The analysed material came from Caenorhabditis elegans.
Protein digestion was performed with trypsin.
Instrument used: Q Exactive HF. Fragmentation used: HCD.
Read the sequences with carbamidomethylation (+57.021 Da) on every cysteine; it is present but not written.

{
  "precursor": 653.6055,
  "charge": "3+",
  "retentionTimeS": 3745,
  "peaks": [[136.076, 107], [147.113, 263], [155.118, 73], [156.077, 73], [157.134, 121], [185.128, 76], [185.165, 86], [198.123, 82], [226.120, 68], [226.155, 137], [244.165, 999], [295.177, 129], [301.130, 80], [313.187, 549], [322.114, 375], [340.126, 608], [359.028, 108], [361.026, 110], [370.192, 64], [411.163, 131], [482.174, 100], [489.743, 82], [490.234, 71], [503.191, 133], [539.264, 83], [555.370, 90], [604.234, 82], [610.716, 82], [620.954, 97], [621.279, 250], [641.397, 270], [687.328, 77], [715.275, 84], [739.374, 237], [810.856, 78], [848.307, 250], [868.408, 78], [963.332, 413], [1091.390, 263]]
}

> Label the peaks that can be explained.
y1 +K 147.11
y2 +P 244.17
y3 +S(ph) 411.16
y4 +K 539.26
y6 +SL 739.37
y6^2+ 370.19
y7 +E 868.41
b3 +SDH 340.13
b4 +Y 503.19
b5 +T 604.23
b7 +ED 848.31
b8 +D 963.33
b8^2+ 482.17
b9 +Q 1091.39
b10^2+ +E 610.72
y2-H2O 226.16
y3-H3PO4 313.19
y6-H3PO4 641.40
y8-H2O^2+ 489.74
y8-NH3^2+ 490.23
b3-H2O 322.11
b6-H2O 715.28
parent-H3PO4^3+ 620.95
internal HY 301.13
Y immonium 136.08

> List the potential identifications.
SDHYTEDDQESLKS(ph)PK [0.99]

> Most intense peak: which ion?
Peak at m/z 244.165, assigned y2: the last 2 residues (PK), charge 1+.